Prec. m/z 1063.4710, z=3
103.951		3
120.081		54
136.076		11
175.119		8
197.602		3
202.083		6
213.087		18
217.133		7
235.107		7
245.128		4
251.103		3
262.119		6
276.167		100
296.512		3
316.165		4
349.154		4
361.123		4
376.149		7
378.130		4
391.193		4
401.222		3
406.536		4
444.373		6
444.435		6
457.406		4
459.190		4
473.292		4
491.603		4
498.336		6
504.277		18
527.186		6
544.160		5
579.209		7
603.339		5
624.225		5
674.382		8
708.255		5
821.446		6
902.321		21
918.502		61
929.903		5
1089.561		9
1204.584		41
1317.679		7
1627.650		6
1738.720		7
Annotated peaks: y1 +R = 175.119, y2 +T = 276.167, y3 +D = 391.193, y4 +L = 504.277, y5 +V = 603.339, y6 +A = 674.382, y7 +F = 821.446, y8 +P = 918.502, y10 +GN = 1089.561, y11 +D = 1204.584, y12 +I = 1317.679, b3 +DDF = 378.130, b5 +NS = 579.209, b6-H2O = 708.255, NS internal = 202.083, PD internal = 213.087, PF-CO internal = 217.133, SF internal = 235.107, PF internal = 245.128, FN internal = 262.119, PFA internal = 316.165, PDY internal = 376.149, imm(F) = 120.081, imm(Y) = 136.076
Call: DDFNSFMPDYTM(+15.99)YDLIDGNPFAVLDTR
Match probability: 0.55
Lower-ranked matches: DDFNSFM(+15.99)PDYTMYDLIDGNPFAVLDTR (0.45)
These differ only in where the modification sits.

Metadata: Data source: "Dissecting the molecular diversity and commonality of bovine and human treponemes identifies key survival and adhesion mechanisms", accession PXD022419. Sample details: material: cell pellet. The protease used was trypsin. These spectra were measured on Q Exactive.